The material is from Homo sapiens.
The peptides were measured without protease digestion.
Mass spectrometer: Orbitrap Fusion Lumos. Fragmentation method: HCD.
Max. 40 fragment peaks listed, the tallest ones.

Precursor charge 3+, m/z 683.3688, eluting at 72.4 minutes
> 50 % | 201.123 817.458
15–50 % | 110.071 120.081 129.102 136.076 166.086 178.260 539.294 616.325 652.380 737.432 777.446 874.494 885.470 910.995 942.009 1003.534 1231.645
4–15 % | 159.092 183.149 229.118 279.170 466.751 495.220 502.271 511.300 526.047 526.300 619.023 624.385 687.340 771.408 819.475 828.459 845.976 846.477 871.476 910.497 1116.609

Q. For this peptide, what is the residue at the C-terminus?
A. F, that is, phenylalanine.

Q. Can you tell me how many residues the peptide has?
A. Residues: 18.

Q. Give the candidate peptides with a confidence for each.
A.
* DIEHPRAIALDPRDGILF, almost certain, 99%

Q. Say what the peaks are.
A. imm(H) at 110.07, imm(F) at 120.08, y1 at 166.09, a2 at 201.12, b2 at 229.12, y2 at 279.17, b8²⁺ at 466.75, b4 at 495.22, b9²⁺ at 502.27, PRDGI internal at 539.29, b11²⁺ at 616.33, PRDGIL internal at 652.38, y14²⁺ at 777.45, y7 at 817.46, y15²⁺ at 845.98, y15²⁺ 13C at 846.48, b16²⁺ at 885.47, y16²⁺ at 910.50, y16²⁺ 13C at 911.00, b17²⁺ at 942.01, b9 at 1003.53, b10 at 1116.61, b11 at 1231.65

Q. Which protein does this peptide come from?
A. Prolow-density lipoprotein receptor-related protein 1 (LRP1, Q07954), residues 1385 to 1402.

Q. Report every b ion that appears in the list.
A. b2, b4, b8, b9, b10, b11, b16 and b17.